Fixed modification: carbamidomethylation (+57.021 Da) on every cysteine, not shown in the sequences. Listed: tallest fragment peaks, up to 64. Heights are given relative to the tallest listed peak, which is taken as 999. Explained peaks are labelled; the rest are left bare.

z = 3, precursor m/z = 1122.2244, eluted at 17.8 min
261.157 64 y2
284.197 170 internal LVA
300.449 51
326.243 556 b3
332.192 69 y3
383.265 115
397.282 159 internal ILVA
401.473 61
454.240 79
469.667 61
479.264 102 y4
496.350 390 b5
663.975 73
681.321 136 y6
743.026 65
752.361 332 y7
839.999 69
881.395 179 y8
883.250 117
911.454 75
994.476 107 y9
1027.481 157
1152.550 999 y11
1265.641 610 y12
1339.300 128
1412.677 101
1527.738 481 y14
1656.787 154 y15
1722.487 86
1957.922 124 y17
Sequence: VILVAPTAGAGDLQTDWEDFLGTLEASDFANK
Reliability: 90%
Monoisotopic mass: 3363.6511 Da; Mass error: +0.1 ppm; Share of listed intensity explained: 79%; Bonds covered: 14 of 31

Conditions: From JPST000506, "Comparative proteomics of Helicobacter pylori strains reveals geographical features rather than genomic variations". The sample: organism: Helicobacter pylori. The peptides result from digestion with trypsin.